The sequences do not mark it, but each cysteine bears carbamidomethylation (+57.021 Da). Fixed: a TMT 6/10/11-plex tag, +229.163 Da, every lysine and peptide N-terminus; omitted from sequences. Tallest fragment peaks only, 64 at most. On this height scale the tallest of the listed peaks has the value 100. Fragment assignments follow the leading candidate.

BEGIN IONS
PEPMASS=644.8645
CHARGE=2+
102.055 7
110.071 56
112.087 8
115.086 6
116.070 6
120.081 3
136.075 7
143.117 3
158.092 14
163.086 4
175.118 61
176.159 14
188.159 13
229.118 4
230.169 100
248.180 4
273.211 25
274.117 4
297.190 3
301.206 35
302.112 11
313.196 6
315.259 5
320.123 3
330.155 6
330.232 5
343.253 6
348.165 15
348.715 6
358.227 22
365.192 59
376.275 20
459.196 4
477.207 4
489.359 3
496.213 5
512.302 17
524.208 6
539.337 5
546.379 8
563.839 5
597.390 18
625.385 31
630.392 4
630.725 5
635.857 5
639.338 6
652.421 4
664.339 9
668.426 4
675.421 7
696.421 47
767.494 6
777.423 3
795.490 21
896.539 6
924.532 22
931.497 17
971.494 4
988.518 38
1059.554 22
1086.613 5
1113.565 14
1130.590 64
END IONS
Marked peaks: y1 = 175.118 | y2 = 365.192 | y5 = 664.339 | y6 = 777.423 | y8 = 931.497 | y9 = 988.518 | b1 = 301.206 | b2 = 358.227 | b4 = 512.302 | b5 = 625.385 | b6 = 696.421 | b7 = 795.490 | b8 = 924.532 | y1-NH3 = 158.092 | y2-NH3 = 348.165 | y3-NH3 = 477.207 | y9-NH3 = 971.494 | a1 = 273.211 | a2 = 330.232 | a5 = 597.390 | a6 = 668.426 | a7 = 767.494 | a8 = 896.539 | p-H2O²⁺ = 635.857 | internal VE = 229.118 | internal EW(+3.99)-H2O = 302.112 | internal EW(+3.99) = 320.123 | Imm-E = 102.055 | Imm-R-NH3 = 112.087 | tag ion = 230.169
Plausible peptides:
- AGPGIAVEW(+3.99)R	0.90
Mods: oxidation to kynurenine on W9 | Formula: C55[13C]4H94N15[15N]O16 | Precursor error: +0.5 ppm | Explained intensity: 65% | Cleavages seen: 8 of 9 | Source protein: Laminin G domain-containing protein (NEMVEDRAFT_v1g205490, A7S1U8)

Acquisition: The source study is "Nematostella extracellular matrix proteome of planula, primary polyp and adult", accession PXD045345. The sample analysed here came from Nematostella vectensis. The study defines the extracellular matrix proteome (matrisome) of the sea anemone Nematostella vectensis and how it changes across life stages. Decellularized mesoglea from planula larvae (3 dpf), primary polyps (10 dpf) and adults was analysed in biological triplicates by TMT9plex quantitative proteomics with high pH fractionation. The sample: material: decellularized mesoglea (extracellular matrix). The proteins had been digested by trypsin. Measurements were performed with Q Exactive as the instrument.